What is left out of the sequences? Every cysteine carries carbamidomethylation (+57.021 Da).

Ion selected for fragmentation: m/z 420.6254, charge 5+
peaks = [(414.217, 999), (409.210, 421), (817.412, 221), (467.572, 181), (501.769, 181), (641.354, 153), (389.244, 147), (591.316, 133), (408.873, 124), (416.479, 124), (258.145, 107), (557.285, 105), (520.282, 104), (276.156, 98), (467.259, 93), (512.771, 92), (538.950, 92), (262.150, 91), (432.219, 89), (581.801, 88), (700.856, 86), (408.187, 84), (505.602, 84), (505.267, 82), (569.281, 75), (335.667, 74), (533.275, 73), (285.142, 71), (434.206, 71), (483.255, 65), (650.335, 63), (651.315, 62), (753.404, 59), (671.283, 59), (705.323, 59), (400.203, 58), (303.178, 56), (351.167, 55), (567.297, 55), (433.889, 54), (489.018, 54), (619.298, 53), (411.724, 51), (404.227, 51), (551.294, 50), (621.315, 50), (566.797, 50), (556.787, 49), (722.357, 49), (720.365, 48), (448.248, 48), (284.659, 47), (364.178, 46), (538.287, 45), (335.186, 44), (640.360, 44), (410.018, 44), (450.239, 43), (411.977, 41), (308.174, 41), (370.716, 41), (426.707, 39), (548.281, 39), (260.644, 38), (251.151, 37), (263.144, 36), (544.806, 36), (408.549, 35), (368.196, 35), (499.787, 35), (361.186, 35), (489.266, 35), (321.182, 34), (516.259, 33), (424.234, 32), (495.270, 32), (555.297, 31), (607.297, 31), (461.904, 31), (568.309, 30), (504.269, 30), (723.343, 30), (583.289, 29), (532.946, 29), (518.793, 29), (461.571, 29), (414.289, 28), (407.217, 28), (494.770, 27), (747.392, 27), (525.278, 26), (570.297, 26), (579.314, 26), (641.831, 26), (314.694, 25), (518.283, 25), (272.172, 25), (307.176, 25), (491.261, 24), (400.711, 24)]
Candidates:
  EQKVTITHSSGLAKDEVEK (prob. 0.99)
PTMs: none; Backbone bonds with an ion: 12 of 18; Protein match: Chaperone protein DnaK (dnaK, A0AAE6KSK2); Order not shown by the fragments: E1-V4, G11-L12, E16-V17, E18-K19
Peak assignments:
258.145,y2-H2O+
276.156,y2+
284.659,b5-H2O++
368.196,b3-H2O+
400.711,y7-H2O++
433.889,y12+++
467.259,b4-H2O+
467.572,y13+++
494.770,y9++
495.270,y9++ isotope
504.269,y4+
505.267,y14+++
505.602,y14+++ isotope
512.771,b9++
538.287,y10++
538.950,y15+++
568.309,b5-H2O+
581.801,y11++
619.298,y5+
641.354,b12++
650.335,y12++
700.856,y13++
747.392,y6+
Likely co-fragmented peptide: QQGKPEAMLEK (3+, m/z 420.22): y4+ 520.282, y5+ 591.316, y6+ 720.365, y7+ 817.412

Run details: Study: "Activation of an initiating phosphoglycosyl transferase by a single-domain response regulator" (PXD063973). The sample derives from Myxococcus xanthus DK 1622. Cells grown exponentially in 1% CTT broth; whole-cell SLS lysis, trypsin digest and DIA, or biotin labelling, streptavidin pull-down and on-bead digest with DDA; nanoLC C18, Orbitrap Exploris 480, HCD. Recorded for this sample: strain: DK1622 background; material: cells. The peptides come from proteins digested with trypsin. Run on Orbitrap Exploris 480, fragmented with HCD.